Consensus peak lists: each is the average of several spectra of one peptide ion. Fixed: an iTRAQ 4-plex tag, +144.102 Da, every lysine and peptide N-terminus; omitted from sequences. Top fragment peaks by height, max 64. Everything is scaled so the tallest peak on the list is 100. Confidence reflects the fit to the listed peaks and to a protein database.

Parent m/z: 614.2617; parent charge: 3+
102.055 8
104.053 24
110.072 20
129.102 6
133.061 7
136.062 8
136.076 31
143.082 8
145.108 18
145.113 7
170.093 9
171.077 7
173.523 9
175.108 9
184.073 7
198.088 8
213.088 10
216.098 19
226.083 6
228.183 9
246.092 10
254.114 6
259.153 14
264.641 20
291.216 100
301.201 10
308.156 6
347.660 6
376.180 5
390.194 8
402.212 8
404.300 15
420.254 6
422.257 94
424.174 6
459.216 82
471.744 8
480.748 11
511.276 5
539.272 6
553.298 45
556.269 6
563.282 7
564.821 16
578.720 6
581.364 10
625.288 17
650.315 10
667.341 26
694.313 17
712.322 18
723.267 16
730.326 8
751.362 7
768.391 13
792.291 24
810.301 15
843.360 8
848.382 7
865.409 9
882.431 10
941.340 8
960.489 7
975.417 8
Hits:
* NMS(ph)PSSMNTNMMK, probability 0.99
Elemental formula: C64[13C]6H122N19[15N]2O26PS4
Peak labels: y1 291.216; y2 422.257; b3-H3PO4 459.216; y3 553.298; y4 667.341; immonium M 104.053; internal NT 216.098; tag ion 145.108; b5-H2O 723.267; b6-H2O 810.301; b1 259.153; y5 768.391; y4-NH3 650.315; y6 882.431; internal MN 246.092; y6-NH3 865.409; internal NT-H2O 198.088; b7-H2O 941.340; b8-H3PO4 975.417; b2 390.194; b6-H3PO4 730.326; y5-NH3 751.362; b4-H3PO4 556.269; y5-NH3^2 376.180

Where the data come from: Material from Plasmodium falciparum was analysed. Fragmentation type: HCD.